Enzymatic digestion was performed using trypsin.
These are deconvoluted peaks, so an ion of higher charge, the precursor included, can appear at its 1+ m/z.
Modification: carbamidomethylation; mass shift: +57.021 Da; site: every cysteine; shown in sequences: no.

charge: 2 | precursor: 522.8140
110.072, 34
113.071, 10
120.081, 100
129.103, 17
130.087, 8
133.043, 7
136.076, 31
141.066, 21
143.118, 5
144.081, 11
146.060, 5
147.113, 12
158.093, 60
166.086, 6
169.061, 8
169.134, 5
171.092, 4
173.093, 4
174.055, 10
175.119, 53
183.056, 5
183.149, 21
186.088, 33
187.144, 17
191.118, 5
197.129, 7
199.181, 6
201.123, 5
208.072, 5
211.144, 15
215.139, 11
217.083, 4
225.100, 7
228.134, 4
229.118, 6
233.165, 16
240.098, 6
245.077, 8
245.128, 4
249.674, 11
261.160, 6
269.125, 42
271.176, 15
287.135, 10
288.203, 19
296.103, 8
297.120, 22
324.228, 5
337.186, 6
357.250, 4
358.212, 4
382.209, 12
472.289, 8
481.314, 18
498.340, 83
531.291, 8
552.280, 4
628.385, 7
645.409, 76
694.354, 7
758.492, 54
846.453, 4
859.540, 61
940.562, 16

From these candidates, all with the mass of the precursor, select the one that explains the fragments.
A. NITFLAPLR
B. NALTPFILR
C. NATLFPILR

Option C: NATLFPILR.

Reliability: 0.99
Annotation: {"120.08": "imm(F)", "158.09": "a2", "169.06": "b2-NH3", "173.09": "AT internal", "175.12": "y1", "183.15": "PI-CO internal", "186.09": "b2", "187.14": "TL-CO internal", "197.13": "TL-H2O internal", "211.14": "PI internal", "215.14": "TL internal", "233.17": "LF-CO internal", "245.13": "FP internal", "249.67": "y4++", "261.16": "LF internal", "269.13": "b3-H2O", "271.18": "y2-NH3", "287.14": "b3", "288.20": "y2", "324.23": "PIL internal", "358.21": "LFP internal", "382.21": "b4-H2O", "481.31": "y4-NH3", "498.34": "y4", "628.39": "y5-NH3", "645.41": "y5", "758.49": "y6", "859.54": "y7"}